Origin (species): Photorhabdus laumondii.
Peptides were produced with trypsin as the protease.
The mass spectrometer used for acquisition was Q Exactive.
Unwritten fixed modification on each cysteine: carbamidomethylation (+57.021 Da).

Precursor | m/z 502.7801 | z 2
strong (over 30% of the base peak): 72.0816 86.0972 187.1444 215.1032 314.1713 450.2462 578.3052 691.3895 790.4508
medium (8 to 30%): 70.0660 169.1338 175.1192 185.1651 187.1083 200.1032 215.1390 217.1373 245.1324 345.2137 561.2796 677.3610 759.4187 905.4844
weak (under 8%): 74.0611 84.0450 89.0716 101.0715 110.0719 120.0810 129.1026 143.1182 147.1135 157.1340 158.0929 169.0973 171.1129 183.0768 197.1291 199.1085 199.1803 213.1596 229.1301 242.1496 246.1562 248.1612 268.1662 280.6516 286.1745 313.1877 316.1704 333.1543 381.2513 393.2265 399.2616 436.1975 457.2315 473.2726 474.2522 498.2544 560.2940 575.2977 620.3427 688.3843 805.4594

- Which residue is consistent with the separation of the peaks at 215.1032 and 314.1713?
  They sit 99.0681 apart, and that matches valine (V) (residue mass 99.0684).

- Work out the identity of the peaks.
  Imm-V at 72.0816, y5 at 578.3052, Imm-L/I at 86.0972, y7 at 790.4508, y6 at 691.3895, b2 at 215.1032, y4 at 450.2462, b3 at 314.1713, y8 at 905.4844, a2 at 187.1083, int VI-CO at 185.1651, y1 at 175.1192, y5-NH3 at 561.2796, Imm-Q at 101.0715, Imm-F at 120.0810, int IQ at 242.1496, int VI at 213.1596, a3 at 286.1745, y2 at 246.1562, int QGF at 333.1543, Imm-Q-NH3 at 84.0450, y3 at 393.2265, y2-NH3 at 229.1301, y1-NH3 at 158.0929

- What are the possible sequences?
  VDVIQGFAR (prob. 0.99)
Probably mixed in: TIIGFGAPTK/2 at m/z 502.79, with y1 at 147.1135, b2 at 215.1390, y2 at 248.1612, y3 at 345.2137, y5 at 473.2726, y6 at 620.3427, y7 at 677.3610